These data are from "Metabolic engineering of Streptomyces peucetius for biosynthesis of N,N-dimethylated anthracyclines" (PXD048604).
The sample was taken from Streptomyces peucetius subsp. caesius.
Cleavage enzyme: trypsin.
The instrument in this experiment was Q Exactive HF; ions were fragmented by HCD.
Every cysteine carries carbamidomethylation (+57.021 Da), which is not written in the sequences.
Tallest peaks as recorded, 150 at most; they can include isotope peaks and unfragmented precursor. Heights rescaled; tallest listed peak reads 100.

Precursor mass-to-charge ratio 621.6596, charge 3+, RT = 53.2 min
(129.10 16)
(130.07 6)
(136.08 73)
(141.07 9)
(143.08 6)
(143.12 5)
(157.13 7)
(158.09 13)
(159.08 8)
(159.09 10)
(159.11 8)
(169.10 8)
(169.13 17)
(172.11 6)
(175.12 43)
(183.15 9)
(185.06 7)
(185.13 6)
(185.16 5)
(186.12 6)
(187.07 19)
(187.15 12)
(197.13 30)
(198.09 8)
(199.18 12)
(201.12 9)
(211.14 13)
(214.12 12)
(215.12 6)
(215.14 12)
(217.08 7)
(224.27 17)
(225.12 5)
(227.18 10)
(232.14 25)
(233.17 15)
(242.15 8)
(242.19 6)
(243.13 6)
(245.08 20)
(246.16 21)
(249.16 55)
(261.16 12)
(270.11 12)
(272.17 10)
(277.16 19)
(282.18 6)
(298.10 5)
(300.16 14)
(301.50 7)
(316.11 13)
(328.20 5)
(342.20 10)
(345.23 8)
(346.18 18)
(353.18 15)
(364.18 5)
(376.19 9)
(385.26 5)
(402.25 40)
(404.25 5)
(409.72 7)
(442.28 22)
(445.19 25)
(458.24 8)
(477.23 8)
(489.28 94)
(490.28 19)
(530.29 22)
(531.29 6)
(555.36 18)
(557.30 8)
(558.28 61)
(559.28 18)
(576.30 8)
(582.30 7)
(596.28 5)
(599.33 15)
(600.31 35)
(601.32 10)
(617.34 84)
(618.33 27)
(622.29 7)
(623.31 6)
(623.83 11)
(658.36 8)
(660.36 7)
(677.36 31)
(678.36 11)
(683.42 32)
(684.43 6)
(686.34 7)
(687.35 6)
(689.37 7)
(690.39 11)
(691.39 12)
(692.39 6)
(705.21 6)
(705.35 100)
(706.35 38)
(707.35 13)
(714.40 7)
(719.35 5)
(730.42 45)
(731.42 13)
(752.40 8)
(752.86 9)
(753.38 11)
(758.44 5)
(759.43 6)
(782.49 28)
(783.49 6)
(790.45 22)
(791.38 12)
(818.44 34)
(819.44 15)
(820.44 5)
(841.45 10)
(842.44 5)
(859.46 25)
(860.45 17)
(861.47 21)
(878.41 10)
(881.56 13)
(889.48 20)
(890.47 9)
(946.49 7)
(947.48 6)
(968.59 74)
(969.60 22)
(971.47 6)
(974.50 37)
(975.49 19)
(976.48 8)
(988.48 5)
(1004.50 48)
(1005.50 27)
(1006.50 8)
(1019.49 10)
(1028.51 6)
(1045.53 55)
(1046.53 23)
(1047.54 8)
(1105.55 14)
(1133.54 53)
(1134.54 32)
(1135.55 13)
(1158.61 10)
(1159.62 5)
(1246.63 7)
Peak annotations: 175.12 (y1+ +R); 232.14 (y2+ +G); 345.23 (y3+ +L); 402.25 (y4+ +G); 489.28 (y5+ +S); 617.34 (y6+ +Q); 730.42 (y7+ +I); 859.46 (y8+ +E); 974.50 (y9+ +D); 1045.53 (y10+ +A); 1158.61 (y11+ +I); 445.19 (b4+); 558.28 (b5+ +L); 705.35 (b6+ +F); 353.18 (b6++); 818.44 (b7+ +I); 409.72 (b7++); 889.48 (b8+ +A); 1004.50 (b9+ +D); 1133.54 (b10+ +E); 1246.63 (b11+ +I); 158.09 (y1-NH3+); 215.12 (y2-NH3+); 328.20 (y3-NH3+); 599.33 (y6-H2O+); 600.31 (y6-NH3+); 841.45 (y8-H2O+); 1028.51 (y10-NH3+); 530.29 (a5+); 677.36 (a6+); 790.45 (a7+); 1105.55 (a10+); 157.13 (internal IA-CO); 159.08 (internal AD-CO); 185.13 (internal IA); 187.07 (internal AD); 215.14 (internal EI-CO); 217.08 (internal DE-CO); 225.12 (internal EI-H2O); 233.17 (internal LF-CO); 242.15 (internal IQ); 243.13 (internal EI); 245.08 (internal DE); 261.16 (internal LF); 298.10 (internal ADE-H2O); 316.11 (internal ADE); 490.28 (y5+ isotope); 531.29 (a5+ isotope); 559.28 (b5+ isotope); 601.32 (y6-NH3+ isotope); 678.36 (a6+ isotope); 706.35 (b6+ isotope); 707.35 (b6+ 2nd isotope); 731.42 (y7+ isotope); 819.44 (b7+ isotope); 820.44 (b7+ 2nd isotope); 975.49 (y9+ isotope); 1005.50 (b9+ isotope); 1006.50 (b9+ 2nd isotope); 1046.53 (y10+ isotope); 1047.54 (y10+ 2nd isotope); 1134.54 (b10+ isotope); 1135.55 (b10+ 2nd isotope); 1159.62 (y11+ isotope)
Call: RAGCLFIADEIQSGLGR
Est. probability: 0.99
Could also be: none
Modified residues: only the fixed ones
Chemical formula: C79H131N25O25S
Calculated mass: 1861.9469 Da
Error: +5.4 ppm